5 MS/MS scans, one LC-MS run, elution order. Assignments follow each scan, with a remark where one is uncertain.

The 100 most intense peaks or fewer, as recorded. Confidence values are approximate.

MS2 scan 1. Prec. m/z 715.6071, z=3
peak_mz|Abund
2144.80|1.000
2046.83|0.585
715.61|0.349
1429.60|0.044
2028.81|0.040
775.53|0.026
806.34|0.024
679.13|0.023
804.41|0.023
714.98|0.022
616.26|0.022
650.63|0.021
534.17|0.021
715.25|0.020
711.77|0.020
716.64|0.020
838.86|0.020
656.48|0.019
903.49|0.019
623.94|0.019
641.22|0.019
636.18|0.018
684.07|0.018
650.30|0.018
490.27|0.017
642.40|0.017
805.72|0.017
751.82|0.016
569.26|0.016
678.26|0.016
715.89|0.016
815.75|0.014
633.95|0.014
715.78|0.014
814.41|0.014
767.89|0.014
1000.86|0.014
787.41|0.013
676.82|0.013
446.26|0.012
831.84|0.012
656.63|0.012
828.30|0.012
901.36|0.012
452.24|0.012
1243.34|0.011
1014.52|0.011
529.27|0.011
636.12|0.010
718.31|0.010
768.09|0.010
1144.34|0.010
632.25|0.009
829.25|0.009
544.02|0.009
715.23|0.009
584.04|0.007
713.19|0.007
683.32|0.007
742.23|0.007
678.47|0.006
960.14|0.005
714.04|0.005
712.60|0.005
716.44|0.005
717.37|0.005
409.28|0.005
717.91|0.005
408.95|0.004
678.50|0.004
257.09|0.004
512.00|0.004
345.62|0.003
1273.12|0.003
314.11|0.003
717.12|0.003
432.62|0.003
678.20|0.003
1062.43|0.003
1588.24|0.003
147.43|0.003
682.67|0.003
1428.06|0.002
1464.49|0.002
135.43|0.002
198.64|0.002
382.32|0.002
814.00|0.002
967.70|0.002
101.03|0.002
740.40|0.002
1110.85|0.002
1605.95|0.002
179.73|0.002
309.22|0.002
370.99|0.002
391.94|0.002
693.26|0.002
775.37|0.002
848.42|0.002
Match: HS(ph)DNPS(ph)EEGEVKDDGLEK
ID confidence: toss-up
Peak annotations: y4 at 446.26; y8^2 at 452.24; precursor^3 at 715.61; y7 at 804.41; y14^2 at 806.34; b7-H3PO4 at 829.25; y8 at 903.49; y9-H2O at 1014.52; b10-H3PO4 at 1144.34; precursor at 2144.80

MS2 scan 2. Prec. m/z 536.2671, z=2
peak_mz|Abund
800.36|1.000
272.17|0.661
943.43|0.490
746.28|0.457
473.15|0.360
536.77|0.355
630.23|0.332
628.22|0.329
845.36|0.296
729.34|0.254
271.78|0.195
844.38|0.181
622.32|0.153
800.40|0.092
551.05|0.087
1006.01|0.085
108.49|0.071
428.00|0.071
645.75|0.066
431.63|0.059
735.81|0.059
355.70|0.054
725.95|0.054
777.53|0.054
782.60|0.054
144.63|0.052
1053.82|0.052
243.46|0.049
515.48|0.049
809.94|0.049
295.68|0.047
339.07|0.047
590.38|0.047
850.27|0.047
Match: KVTIY(ph)DPR
ID confidence: near certain
Calculated mass: 1070.5162 Da
Precursor error: +3.2 ppm
Intensity explained: 42%
Bond coverage: 4 of 7
Source protein: F-box/WD repeat-containing protein 9 (FBXW9, Q5XUX1)
Position in protein: 287-294
Peak annotations: y2 at 272.17; y4 at 630.23; b6 at 800.36; y6 at 844.38; y7 at 943.43

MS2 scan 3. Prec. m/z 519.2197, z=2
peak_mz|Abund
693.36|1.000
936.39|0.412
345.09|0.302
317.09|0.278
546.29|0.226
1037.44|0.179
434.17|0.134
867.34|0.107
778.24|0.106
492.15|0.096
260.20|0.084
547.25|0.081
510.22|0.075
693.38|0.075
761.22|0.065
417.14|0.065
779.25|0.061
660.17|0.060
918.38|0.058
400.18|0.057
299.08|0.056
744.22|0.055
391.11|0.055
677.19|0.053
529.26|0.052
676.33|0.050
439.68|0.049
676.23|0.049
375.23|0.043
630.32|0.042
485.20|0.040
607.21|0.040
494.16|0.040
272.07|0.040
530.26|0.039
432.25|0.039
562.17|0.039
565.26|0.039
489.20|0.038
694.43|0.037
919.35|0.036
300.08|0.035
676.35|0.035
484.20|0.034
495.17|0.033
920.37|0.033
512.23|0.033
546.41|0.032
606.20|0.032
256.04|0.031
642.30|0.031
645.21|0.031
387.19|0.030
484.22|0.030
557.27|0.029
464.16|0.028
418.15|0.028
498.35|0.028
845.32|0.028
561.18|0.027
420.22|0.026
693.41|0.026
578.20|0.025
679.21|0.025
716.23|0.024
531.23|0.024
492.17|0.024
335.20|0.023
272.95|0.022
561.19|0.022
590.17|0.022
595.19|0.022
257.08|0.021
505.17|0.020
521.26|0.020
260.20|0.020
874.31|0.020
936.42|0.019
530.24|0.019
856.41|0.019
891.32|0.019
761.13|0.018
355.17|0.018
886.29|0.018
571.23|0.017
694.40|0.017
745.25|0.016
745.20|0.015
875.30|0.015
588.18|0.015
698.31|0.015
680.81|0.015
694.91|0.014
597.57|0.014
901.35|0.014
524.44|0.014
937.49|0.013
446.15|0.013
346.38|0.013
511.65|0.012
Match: TY(ph)FNGDLK
ID confidence: near certain
Calculated mass: 1036.4267 Da
Precursor error: -1.8 ppm
Intensity explained: 60%
Bond coverage: 6 of 7
Source protein: MAP7 domain-containing protein 3 (MAP7D3, Q8IWC1)
Position in protein: 804-811
Peak annotations: y2 at 260.20; a2 at 317.09; b2 at 345.09; internal Y(ph)F at 391.11; internal NGDL at 400.18; y4 at 432.25; internal FNGD at 434.17; a3 at 464.16; b3 at 492.15; precursor-H2O^2 at 510.22; y5-NH3 at 529.26; y5 at 546.29; a4 at 578.20; b4-H2O at 588.18; b4 at 606.20; b5-H2O at 645.21; y6-NH3 at 676.33; y6 at 693.36; b6-NH3 at 761.22; b6 at 778.24; b6 M+1 at 779.25; b7-NH3 at 874.31; b7 at 891.32; y7-H2O at 918.38; y7 at 936.39; precursor at 1037.44

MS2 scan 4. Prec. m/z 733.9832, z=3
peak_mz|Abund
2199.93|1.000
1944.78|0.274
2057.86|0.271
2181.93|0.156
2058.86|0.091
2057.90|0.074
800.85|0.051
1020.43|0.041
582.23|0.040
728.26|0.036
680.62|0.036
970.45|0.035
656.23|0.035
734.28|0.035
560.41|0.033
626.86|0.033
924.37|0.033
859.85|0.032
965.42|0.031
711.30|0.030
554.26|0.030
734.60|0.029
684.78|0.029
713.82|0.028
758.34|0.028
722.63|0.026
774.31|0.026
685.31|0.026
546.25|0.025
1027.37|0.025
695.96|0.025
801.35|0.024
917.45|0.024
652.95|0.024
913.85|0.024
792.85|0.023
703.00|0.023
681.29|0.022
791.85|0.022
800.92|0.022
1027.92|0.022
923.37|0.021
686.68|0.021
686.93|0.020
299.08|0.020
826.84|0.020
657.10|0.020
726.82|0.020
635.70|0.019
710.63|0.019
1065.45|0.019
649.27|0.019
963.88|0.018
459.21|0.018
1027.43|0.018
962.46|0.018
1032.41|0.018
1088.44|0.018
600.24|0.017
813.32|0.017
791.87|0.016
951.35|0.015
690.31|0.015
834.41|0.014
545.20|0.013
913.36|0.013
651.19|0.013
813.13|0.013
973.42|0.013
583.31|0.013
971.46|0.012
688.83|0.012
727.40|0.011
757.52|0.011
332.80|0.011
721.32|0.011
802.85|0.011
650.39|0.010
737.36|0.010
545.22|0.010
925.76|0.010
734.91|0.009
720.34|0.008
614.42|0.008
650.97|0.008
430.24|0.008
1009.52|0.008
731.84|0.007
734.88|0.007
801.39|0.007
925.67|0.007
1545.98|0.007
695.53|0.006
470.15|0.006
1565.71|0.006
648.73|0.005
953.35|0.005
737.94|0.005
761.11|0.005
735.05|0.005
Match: AALTY(ph)SSGFDHHLGDQSGEK
ID confidence: very likely
Calculated mass: 2198.9270 Da
Precursor error: +0.4 ppm
Intensity explained: 58%
Bond coverage: 9 of 19
Source protein: Zinc finger protein 445 (ZNF445, P59923)
Position in protein: 576-595
Peak annotations: internal LTY(ph)S at 545.20; y10^2 at 554.26; b5-H2O at 582.23; b5 at 600.24; y12^2 at 685.31; y13^2 at 713.82; b7 at 774.31; y15-H2O^2 at 791.85; y15^2 at 800.85; y15^2 M+1 at 801.35; b8-H2O at 813.32; b15^2 at 826.84; y16-H2O^2 at 913.36; y16-NH3^2 at 913.85; y17-H2O^2 at 963.88; y9 at 970.45; y9 M+1 at 971.46; y18-H2O^2 at 1020.43; b19^2 at 1027.43; y17 at 1944.78; y18 at 2057.86; y18 M+1 at 2058.86; precursor at 2199.93

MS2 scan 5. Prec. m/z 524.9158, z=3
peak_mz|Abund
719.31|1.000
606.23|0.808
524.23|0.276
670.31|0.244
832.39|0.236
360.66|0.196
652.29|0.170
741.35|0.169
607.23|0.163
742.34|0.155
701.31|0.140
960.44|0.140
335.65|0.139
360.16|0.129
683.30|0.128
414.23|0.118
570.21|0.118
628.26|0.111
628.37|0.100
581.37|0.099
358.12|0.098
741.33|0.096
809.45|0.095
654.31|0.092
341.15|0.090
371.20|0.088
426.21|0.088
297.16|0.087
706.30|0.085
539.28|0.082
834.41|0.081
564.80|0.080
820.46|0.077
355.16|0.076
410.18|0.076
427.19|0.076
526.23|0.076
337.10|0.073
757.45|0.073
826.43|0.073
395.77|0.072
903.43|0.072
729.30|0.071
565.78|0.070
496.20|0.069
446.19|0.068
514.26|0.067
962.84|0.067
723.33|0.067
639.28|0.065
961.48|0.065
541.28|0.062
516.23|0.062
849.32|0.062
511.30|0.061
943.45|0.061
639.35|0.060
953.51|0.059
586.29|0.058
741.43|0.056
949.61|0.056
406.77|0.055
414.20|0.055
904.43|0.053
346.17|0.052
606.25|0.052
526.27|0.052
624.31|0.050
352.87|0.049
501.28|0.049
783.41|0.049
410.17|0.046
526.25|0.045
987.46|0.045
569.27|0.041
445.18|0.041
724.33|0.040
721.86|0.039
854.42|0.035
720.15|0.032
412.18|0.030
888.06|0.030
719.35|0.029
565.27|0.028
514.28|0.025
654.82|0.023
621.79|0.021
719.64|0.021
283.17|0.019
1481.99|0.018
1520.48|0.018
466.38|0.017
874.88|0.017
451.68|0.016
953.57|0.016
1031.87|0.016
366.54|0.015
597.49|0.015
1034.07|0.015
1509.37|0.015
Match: ELSDPAGAIIY(ph)TSR
ID confidence: very likely
Calculated mass: 1571.7233 Da
Precursor error: +1.5 ppm
Intensity explained: 42%
Bond coverage: 6 of 13
Source protein: Phosphoribosylformylglycinamidine synthase (PFAS, O15067)
Position in protein: 528-541
Peak annotations: y3-NH3 at 346.17; y5^2 at 360.16; b4-H2O at 427.19; b4 at 445.18; y4 at 606.23; y4 M+1 at 607.23; b7-H2O at 652.29; b7 at 670.31; y5-H2O at 701.31; y5 at 719.31; b8-H2O at 723.33; b8-H2O M+1 at 724.33; b8 at 741.35; a9 at 826.43; y6 at 832.39; b9 at 854.42; y7 at 903.43; y7 M+1 at 904.43; y8 at 960.44

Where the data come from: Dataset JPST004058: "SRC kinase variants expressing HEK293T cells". The sample was sourced from Homo sapiens. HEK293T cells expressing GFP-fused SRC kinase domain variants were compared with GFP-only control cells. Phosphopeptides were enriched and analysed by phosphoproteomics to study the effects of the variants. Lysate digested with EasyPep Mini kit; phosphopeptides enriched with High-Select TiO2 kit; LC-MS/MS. Recorded for this sample: strain: HEK293T; material: cell lysate; extract: TiO2 phosphopeptide enrichment. Enzyme used for proteolysis: trypsin.